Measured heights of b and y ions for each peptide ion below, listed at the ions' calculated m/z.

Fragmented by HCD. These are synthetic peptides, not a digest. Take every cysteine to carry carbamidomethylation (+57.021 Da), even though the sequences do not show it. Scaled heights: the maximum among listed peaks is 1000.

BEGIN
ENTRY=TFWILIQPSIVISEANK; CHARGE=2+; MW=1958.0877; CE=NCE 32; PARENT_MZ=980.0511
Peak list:
1. ion 147.113: 20 [y1]
2. ion 249.123: 260 [b2]
3. ion 261.156: 60 [y2]
4. ion 332.193: 80 [y3]
5. ion 435.203: 990 [b3]
6. ion 461.235: 70 [y4]
7. ion 548.287: 730 [b4]
8. ion 661.352: 500 [y6]
9. ion 760.420: 170 [y7]
10. ion 774.455: 70 [b6]
11. ion 873.504: 10 [y8]
12. ion 960.536: 70 [y9]
13. ion 1057.589: 1000 [y10]
14. ion 1185.647: 260 [y11]
15. ion 1298.731: 280 [y12]
16. ion 1411.816: 140 [y13]
17. ion 1524.900: 20 [y14]
END

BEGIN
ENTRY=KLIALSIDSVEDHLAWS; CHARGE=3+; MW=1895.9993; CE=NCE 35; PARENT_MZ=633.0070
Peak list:
1. ion 106.050: 1000 [y1]
2. ion 242.186: 190 [b2]
3. ion 292.129: 430 [y2]
4. ion 355.270: 320 [b3]
5. ion 426.307: 340 [b4]
6. ion 539.392: 580 [b5]
7. ion 613.309: 50 [y5]
8. ion 626.424: 580 [b6]
9. ion 642.856: 40 [b12(2+)]
10. ion 711.385: 980 [b13(2+)]
11. ion 728.336: 60 [y6]
12. ion 739.508: 200 [b7]
13. ion 767.927: 500 [b14(2+)]
14. ion 803.446: 600 [b15(2+)]
15. ion 854.535: 280 [b8]
16. ion 857.379: 170 [y7]
17. ion 941.567: 200 [b9]
18. ion 1040.635: 70 [b10]
19. ion 1043.479: 50 [y9]
20. ion 1158.506: 60 [y10]
21. ion 1169.678: 40 [b11]
22. ion 1284.705: 320 [b12]
END

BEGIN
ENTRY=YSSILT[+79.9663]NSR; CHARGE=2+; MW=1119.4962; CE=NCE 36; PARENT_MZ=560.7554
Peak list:
1. ion 175.119: 770 [y1]
2. ion 251.103: 810 [b2]
3. ion 262.151: 240 [y2]
4. ion 338.135: 120 [b3]
5. ion 376.194: 1000 [y3]
6. ion 670.292: 310 [y5]
7. ion 870.408: 540 [y7]
8. ion 957.440: 390 [y8]
END

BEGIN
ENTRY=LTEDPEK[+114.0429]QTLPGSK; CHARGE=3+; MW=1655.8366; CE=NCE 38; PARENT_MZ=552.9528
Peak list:
1. ion 147.113: 60 [y1]
2. ion 215.139: 120 [b2]
3. ion 234.145: 120 [y2]
4. ion 291.166: 130 [y3]
5. ion 388.219: 1000 [y4]
6. ion 459.209: 40 [b4]
7. ion 486.777: 10 [y8(2+)]
8. ion 501.303: 100 [y5]
9. ion 551.299: 10 [y9(2+)]
10. ion 599.825: 200 [y10(2+)]
11. ion 602.351: 120 [y6]
12. ion 730.409: 90 [y7]
13. ion 972.547: 60 [y8]
14. ion 1101.590: 30 [y9]
15. ion 1198.643: 30 [y10]
END

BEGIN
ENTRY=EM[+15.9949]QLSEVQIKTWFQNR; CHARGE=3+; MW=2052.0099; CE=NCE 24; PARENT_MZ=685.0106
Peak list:
1. ion 277.085: 90 [b2]
2. ion 405.144: 40 [b3]
3. ion 417.220: 20 [y3]
4. ion 490.259: 80 [y7(2+)]
5. ion 518.228: 20 [b4]
6. ion 546.801: 40 [y8(2+)]
7. ion 564.289: 80 [y4]
8. ion 610.830: 100 [y9(2+)]
9. ion 652.332: 60 [b11(2+)]
10. ion 660.365: 170 [y10(2+)]
11. ion 724.886: 200 [y11(2+)]
12. ion 750.368: 40 [y5]
13. ion 768.402: 1000 [y12(2+)]
14. ion 824.944: 330 [y13(2+)]
15. ion 851.416: 80 [y6]
16. ion 888.973: 300 [y14(2+)]
17. ion 979.511: 30 [y7]
18. ion 1092.595: 20 [y8]
END

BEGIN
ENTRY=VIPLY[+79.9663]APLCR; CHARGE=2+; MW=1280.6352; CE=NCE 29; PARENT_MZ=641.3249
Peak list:
1. ion 175.119: 20 [y1]
2. ion 213.160: 20 [b2]
3. ion 486.722: 30 [y7(2+)]
4. ion 535.249: 1000 [y8(2+)]
5. ion 545.286: 50 [y4]
6. ion 616.324: 40 [y5]
7. ion 859.353: 100 [y6]
8. ion 972.437: 50 [y7]
9. ion 1069.490: 160 [y8]
END

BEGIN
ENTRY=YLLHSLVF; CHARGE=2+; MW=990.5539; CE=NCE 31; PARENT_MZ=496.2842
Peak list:
1. ion 166.086: 1000 [y1]
2. ion 265.155: 140 [y2]
3. ion 527.298: 180 [b4]
4. ion 614.330: 320 [b5]
5. ion 727.414: 290 [b6]
6. ion 826.482: 130 [b7]
END

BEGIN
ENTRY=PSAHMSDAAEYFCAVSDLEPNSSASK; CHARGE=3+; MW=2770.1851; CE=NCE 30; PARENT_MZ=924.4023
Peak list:
1. ion 234.145: 40 [y2]
2. ion 305.182: 20 [y3]
3. ion 363.647: 20 [b7(2+)]
4. ion 392.214: 70 [y4]
5. ion 393.188: 70 [b4]
6. ion 399.166: 20 [b8(2+)]
7. ion 479.246: 90 [y5]
8. ion 499.206: 300 [b10(2+)]
9. ion 524.229: 90 [b5]
10. ion 580.737: 270 [b11(2+)]
11. ion 593.289: 40 [y6]
12. ion 611.261: 30 [b6]
13. ion 654.272: 30 [b12(2+)]
14. ion 690.342: 1000 [y7]
15. ion 726.288: 130 [b7]
16. ion 734.287: 90 [b13(2+)]
17. ion 769.806: 40 [b14(2+)]
18. ion 797.325: 140 [b8]
19. ion 819.384: 230 [y8]
20. ion 868.362: 250 [b9]
21. ion 932.468: 150 [y9]
22. ion 997.404: 490 [b10]
23. ion 1047.495: 200 [y10]
24. ion 1134.527: 490 [y11]
25. ion 1160.468: 230 [b11]
26. ion 1233.596: 130 [y12]
27. ion 1304.633: 70 [y13]
28. ion 1307.536: 130 [b12]
29. ion 1464.663: 30 [y14]
END

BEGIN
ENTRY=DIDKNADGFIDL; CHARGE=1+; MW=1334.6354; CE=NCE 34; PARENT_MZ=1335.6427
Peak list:
1. ion 229.118: 712 [b2]
2. ion 344.145: 318 [b3]
3. ion 472.240: 379 [b4]
4. ion 586.283: 1000 [b5]
5. ion 657.320: 894 [b6]
6. ion 772.347: 712 [b7]
7. ion 829.369: 121 [b8]
8. ion 976.437: 258 [b9]
9. ion 992.505: 91 [y9]
10. ion 1089.521: 121 [b10]
11. ion 1204.548: 182 [b11]
END

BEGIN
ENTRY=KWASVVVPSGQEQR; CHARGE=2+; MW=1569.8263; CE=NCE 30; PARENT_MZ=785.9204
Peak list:
1. ion 175.119: 40 [y1]
2. ion 303.178: 80 [y2]
3. ion 315.182: 80 [b2]
4. ion 386.219: 100 [b3]
5. ion 473.251: 40 [b4]
6. ion 572.319: 150 [b5]
7. ion 617.300: 20 [y5]
8. ion 671.388: 170 [b6]
9. ion 704.332: 30 [y6]
10. ion 770.456: 240 [b7]
11. ion 801.385: 1000 [y7]
12. ion 900.453: 410 [y8]
13. ion 999.522: 550 [y9]
14. ion 1098.590: 140 [y10]
15. ion 1185.622: 240 [y11]
16. ion 1256.659: 380 [y12]
17. ion 1442.739: 120 [y13]
END